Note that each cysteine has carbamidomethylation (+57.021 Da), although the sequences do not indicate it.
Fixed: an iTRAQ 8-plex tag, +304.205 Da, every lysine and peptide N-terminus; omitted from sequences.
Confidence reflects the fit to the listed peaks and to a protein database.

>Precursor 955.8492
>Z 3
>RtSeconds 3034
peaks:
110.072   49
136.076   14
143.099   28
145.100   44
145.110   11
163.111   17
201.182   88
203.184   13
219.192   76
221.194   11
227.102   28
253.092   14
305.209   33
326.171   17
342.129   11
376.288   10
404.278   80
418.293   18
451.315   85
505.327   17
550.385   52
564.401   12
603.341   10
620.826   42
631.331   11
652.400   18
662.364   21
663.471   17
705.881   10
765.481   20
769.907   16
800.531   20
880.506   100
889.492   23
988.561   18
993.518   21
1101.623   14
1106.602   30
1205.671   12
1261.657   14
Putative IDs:
  VTFLDPEVAQSLCGEDHIVK 0.99
Modifications: only the fixed ones; Mass error: +1.9 ppm; Intensity explained: 56%; Peptide ends: one end was not made by the enzyme; Order taken from the database: P6-E7, A9-L12, G14-D16
Annotation:
m/z 110.072: imm H
m/z 227.102: internal PE
m/z 253.092: internal DH
m/z 326.171: internal LDP
m/z 342.129: internal DPE
m/z 376.288: a1
m/z 404.278: b1
m/z 451.315: y1
m/z 505.327: b2
m/z 550.385: y2
m/z 631.331: y8^2
m/z 652.400: b3
m/z 663.471: y3
m/z 765.481: b4
m/z 800.531: y4
m/z 880.506: b5
m/z 993.518: y15^2
m/z 1101.623: y7
m/z 1106.602: b7
m/z 1205.671: b8
m/z 1261.657: y8

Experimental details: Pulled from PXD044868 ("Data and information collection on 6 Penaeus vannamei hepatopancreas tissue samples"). The specimen is from Penaeus vannamei. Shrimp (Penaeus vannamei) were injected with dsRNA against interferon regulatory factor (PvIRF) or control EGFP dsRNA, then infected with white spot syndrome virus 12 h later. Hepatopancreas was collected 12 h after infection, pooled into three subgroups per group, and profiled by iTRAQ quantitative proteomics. The sample: material: hepatopancreas; treatment: white spot syndrome virus infection; time: 12 h post infection. Proteolytic enzyme: trypsin. MS used: Q Exactive HF.